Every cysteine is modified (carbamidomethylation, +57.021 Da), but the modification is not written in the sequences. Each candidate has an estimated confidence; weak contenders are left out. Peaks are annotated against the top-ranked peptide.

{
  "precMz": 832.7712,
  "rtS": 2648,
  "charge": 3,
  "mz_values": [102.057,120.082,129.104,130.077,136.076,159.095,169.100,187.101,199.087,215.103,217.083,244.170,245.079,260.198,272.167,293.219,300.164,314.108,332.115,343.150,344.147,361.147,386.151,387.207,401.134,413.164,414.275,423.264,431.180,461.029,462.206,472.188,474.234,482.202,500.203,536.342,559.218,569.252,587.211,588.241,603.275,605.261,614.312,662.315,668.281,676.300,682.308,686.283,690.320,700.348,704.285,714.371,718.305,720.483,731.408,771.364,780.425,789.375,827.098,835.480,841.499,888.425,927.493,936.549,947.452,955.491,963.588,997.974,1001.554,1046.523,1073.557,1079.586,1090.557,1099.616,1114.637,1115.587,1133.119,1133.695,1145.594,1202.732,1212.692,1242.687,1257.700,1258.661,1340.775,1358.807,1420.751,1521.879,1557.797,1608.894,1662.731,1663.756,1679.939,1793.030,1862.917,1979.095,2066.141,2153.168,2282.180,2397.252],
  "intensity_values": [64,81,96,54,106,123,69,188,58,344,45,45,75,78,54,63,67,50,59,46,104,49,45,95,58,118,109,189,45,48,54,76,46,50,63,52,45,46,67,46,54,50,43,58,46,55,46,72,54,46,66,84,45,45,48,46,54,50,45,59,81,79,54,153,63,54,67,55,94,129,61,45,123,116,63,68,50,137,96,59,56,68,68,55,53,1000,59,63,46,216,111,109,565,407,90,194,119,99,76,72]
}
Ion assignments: 102.057 = immonium E, 129.104 = y1-H2O, 136.076 = immonium Y, 215.103 = b2, 217.083 = int ES, 245.079 = int DE, 260.198 = y2, 344.147 = b3, 413.164 = b4-H2O, 423.264 = y3, 431.180 = b4, 474.234 = int SSWL, 500.203 = b5-H2O, 536.342 = y4, 686.283 = b6-H2O, 704.285 = b6, 827.098 = p-NH3+++, 835.480 = y7, 888.425 = b8, 963.588 = y8, 1133.695 = y10, 1340.775 = y12-H2O, 1358.807 = y12, 1521.879 = y13, 1608.894 = y14, 1679.939 = y15, 1793.030 = y16, 1979.095 = y17, 2066.141 = y18, 2153.168 = y19, 2282.180 = y20, 2397.252 = y21
Candidate sequences:
- VDESSWLASYPQGLKDALIYLK [0.99]
Precursor error: -1.2 ppm
Bond coverage: 16 of 21
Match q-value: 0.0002
Precursor neutral mass: 2495.292 Da
Order not fixed by the main ion series: P11-Q12, G13-L14, D16-L18, L21-K22

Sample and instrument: Taxon: Cucumis melo var. momordica. The study characterises the proteome of extracellular vesicles isolated from melon phloem sap and asks how it changes in response to aphid infestation. Vesicle samples from aphid-infested and non-infested plants were analysed; each run holds two pooled samples, with two runs per condition. Conditions of this sample: material: phloem sap extracellular vesicles. The protease used was trypsin. Run on TripleTOF 5600.